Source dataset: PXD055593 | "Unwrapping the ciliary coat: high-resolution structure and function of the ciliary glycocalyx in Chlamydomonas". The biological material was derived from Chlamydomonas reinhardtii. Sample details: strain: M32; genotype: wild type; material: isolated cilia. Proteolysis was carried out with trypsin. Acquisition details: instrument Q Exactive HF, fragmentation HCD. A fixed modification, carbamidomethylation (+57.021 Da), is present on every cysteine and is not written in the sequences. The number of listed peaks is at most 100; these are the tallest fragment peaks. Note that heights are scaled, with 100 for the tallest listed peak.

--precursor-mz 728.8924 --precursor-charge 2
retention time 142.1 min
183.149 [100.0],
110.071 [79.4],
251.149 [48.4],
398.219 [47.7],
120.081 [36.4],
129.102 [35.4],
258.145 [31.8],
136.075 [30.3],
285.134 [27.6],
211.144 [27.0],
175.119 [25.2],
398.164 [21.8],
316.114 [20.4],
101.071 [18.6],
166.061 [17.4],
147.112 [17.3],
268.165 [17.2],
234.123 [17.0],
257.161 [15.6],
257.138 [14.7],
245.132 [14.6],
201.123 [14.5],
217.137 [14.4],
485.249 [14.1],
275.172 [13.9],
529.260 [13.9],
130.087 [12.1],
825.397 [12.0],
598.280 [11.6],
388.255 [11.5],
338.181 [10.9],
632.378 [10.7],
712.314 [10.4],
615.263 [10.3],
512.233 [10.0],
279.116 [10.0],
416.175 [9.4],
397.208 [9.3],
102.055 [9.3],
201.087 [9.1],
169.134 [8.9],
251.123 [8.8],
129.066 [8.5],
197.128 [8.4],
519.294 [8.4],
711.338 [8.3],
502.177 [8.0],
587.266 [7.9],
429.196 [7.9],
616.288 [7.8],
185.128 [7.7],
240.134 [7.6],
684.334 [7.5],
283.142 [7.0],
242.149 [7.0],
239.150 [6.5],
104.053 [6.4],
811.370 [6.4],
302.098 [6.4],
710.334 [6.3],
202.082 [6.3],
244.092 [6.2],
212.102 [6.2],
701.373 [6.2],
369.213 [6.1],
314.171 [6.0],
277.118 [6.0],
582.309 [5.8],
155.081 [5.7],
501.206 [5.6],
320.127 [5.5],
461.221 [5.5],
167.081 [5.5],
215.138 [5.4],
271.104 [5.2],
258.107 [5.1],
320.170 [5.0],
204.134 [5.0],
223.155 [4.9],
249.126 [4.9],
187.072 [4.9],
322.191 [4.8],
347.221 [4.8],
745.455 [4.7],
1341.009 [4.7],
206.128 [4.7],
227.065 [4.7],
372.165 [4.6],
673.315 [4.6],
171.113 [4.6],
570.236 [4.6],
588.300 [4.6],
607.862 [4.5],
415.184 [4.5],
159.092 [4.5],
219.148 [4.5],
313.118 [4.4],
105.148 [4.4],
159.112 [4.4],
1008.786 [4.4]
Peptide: PLGEDEAILMIQK
Confidence: confident
Chemical formula: C64H109N15O21S | Precursor error: +4.1 ppm | Cleavages seen: 10 of 12 | Observed mass: 1455.770 Da | Termini: one end was not made by the enzyme
Fragment matches:
mz,ion
183.149,a2
129.102,y1-18
258.145,y2-17
211.144,b2
316.114,int(DEA)
101.071,immonium Q
147.112,y1
268.165,b3
257.161,y2-18
275.172,y2
130.087,y1-17
825.397,b8
388.255,y3
632.378,y5
712.314,b7
512.233,b5
397.208,b4
102.055,immonium E
519.294,y4
429.196,int(DEAI)
104.053,immonium M
302.098,int(GED)
369.213,a4
314.171,int(EAI)
745.455,y6
415.184,int(LGED)